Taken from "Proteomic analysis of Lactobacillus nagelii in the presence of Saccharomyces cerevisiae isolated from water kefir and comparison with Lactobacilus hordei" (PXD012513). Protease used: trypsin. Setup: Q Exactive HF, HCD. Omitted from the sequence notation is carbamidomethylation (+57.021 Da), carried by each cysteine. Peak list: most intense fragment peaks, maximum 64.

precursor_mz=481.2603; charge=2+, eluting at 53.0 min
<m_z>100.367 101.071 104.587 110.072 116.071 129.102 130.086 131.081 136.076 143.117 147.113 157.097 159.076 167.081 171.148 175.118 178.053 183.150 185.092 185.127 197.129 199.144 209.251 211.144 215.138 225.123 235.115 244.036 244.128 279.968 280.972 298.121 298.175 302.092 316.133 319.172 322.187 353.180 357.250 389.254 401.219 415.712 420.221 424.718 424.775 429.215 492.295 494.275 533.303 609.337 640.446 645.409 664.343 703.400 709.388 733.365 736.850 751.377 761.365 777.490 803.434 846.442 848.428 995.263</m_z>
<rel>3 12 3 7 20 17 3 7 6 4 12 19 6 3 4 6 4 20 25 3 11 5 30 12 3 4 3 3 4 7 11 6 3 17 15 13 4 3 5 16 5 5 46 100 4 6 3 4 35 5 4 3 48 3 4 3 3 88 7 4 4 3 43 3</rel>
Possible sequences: {"IPSMITSGR": 0.99}
Elemental formula: C40H72N12O13S
Monoisotopic mass: 960.5063 Da
Matched intensity: 65%
Cleavages seen: 7 of 8
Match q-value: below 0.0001
Protein: Amidohydrolase (BSQ49_05870, A0A3S6QP13)
Residues: 129-137
Protein's organism: Liquorilactobacillus hordei
Stretches of unproven order: S7-G8
Ion assignments:
157.097,internal PS-CO
167.081,internal PS-H2O
175.118,y1
183.150,a2
185.092,internal PS
197.129,internal IT-H2O
211.144,b2
215.138,internal IT
298.121,internal PSM-H2O
298.175,b3
316.133,internal PSM
319.172,y3
401.219,a4
415.712,y8-H2O^2
420.221,y4
424.718,y8^2
429.215,b4
533.303,y5
664.343,y6
733.365,y7-H2O
751.377,y7
848.428,y8